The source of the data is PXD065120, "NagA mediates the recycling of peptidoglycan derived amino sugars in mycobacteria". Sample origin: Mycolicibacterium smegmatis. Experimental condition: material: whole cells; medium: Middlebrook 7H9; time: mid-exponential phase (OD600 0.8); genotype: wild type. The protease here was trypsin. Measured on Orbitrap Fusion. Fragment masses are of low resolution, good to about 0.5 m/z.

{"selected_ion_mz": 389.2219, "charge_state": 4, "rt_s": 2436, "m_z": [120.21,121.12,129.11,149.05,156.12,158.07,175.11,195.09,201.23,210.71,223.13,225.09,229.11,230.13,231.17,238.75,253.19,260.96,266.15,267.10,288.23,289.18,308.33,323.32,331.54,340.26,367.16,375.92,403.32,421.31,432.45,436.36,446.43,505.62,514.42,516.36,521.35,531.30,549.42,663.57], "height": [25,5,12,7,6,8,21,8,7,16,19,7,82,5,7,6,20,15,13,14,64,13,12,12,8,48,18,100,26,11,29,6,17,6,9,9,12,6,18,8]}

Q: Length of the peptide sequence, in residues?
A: Residue count: 13.

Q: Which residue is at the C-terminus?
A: R, arginine.

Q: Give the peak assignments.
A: imm F at 120.21, a1 at 129.11, y1-NH3 at 158.07, y1 at 175.11, y2 at 288.23, b6²⁺ at 340.26, y3 at 403.32, b8²⁺ at 446.43, y4 at 516.36, y5 at 663.57

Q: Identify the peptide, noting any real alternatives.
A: {"RRDHGGVIFIDLR": "99%"}

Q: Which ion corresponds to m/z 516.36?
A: Identity of m/z 516.36: y4 - the last 4 residues (IDLR), charge 1+.

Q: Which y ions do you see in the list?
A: y1, y2, y3, y4 and y5.

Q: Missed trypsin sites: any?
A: Yes: after R1 and R2 (2 in all).

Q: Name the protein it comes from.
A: Aspartate--tRNA(Asp/Asn) ligase (aspS, A0QWN3), residues 28 to 40.